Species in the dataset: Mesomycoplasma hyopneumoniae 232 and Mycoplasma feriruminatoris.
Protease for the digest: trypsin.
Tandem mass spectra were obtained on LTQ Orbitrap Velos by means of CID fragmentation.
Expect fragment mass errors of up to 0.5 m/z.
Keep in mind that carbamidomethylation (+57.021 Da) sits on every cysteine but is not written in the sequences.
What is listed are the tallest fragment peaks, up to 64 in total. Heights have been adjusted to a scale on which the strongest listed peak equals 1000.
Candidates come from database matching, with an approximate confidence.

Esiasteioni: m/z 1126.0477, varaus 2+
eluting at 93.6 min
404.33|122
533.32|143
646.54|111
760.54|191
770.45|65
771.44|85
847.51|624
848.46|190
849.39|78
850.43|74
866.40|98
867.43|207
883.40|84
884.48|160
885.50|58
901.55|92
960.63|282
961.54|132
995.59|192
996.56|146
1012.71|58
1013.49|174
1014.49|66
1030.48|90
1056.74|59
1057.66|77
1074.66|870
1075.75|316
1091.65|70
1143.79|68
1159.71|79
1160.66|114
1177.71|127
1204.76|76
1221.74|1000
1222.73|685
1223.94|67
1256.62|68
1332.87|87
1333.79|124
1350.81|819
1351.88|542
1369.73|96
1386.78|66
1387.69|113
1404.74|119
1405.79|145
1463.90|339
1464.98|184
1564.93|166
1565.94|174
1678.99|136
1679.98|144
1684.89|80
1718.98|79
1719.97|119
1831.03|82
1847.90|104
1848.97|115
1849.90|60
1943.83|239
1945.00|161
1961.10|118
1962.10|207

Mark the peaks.
404.33 -> y4, 533.32 -> y5, 646.54 -> y6, 760.54 -> y7, 847.51 -> y8, 960.63 -> y9, 1074.66 -> y10, 1221.74 -> y11, 1350.81 -> y12, 1463.90 -> y13, 1564.93 -> y14, 1678.99 -> y15, 901.55 -> b8, 1030.48 -> b9, 1177.71 -> b10, 1404.74 -> b12, 1718.98 -> b15, 1847.90 -> b16, 1961.10 -> b17, 1056.74 -> y10-H2O, 1057.66 -> y10-NH3, 1204.76 -> y11-NH3, 1333.79 -> y12-NH3, 770.45 -> b7-H2O, 771.44 -> b7-NH3, 883.40 -> b8-H2O, 884.48 -> b8-NH3, 1012.71 -> b9-H2O, 1013.49 -> b9-NH3, 1159.71 -> b10-H2O, 1160.66 -> b10-NH3, 1386.78 -> b12-H2O, 1387.69 -> b12-NH3, 848.46 -> y8+i, 885.50 -> b8-NH3+i, 961.54 -> y9+i, 1014.49 -> b9-NH3+i, 1075.75 -> y10+i, 1222.73 -> y11+i, 1351.88 -> y12+i, 1464.98 -> y13+i, 1565.94 -> y14+i, 1679.98 -> y15+i, 1848.97 -> b16+i

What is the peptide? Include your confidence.
- DNTNQNTLEFNLSNLEIGSK - very high

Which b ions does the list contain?
b8, b9, b10, b12, b15, b16 and b17.

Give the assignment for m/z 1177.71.
m/z 1177.71 represents b10, namely the first 10 residues (DNTNQNTLEF), charge 1+.